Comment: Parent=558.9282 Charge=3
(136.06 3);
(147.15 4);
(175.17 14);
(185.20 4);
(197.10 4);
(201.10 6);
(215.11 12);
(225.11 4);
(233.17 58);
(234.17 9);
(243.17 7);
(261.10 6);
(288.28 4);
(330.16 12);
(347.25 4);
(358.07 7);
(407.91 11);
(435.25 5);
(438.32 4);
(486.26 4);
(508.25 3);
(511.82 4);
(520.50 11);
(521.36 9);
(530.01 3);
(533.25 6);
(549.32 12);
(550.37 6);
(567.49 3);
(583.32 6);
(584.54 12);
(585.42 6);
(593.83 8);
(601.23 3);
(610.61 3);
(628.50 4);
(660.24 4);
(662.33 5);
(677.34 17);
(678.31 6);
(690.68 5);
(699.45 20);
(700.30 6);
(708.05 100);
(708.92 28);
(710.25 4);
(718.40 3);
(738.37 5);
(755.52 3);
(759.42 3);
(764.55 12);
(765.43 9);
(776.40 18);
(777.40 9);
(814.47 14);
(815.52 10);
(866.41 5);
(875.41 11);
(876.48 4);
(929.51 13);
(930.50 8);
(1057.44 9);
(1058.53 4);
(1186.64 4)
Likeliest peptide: FIC(nem)EQDHQNFLR - 0.99
Modified residues: N-ethylmaleimide on C3
Calculated mass: 1673.7620 Da
Bonds covered: 11 of 11
From protein: Heat shock protein 105 kDa (HSPH1, Q92598)
Position in protein: 656-667
Organism: Homo sapiens
Order taken from the database: none
Peak assignments:
m/z 175.17: y1
m/z 233.17: a2
m/z 243.17: b2-H2O
m/z 261.10: b2
m/z 288.28: y2
m/z 407.91: y6²⁺
m/z 435.25: y3
m/z 520.50: y8-H2O²⁺
m/z 549.32: y4
m/z 550.37: y4+i
m/z 593.83: y9²⁺
m/z 677.34: y5
m/z 678.31: y5+i
m/z 708.05: y10²⁺
m/z 764.55: y11²⁺
m/z 814.47: y6
m/z 929.51: y7
m/z 930.50: y7+i
m/z 1057.44: y8
m/z 1058.53: y8+i
m/z 1186.64: y9

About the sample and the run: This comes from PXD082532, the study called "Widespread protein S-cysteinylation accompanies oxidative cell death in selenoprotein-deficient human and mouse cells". The study's record names Homo sapiens and Mus musculus. In situ TCA precipitation, lysis with NEM thiol blocking, acetone re-precipitation, in-gel trypsin digestion; C18 nanoLC 130-min gradient, Orbitrap Fusion Lumos with FAIMS (-40/-55/-70 V), DDA with HCD and ion-trap MS2. Sample conditions: extract: in-gel tryptic digest. The digesting enzyme was trypsin. Fragmentation by HCD; spectra measured on Orbitrap Fusion Lumos. Expect fragment mass errors of up to 0.5 m/z.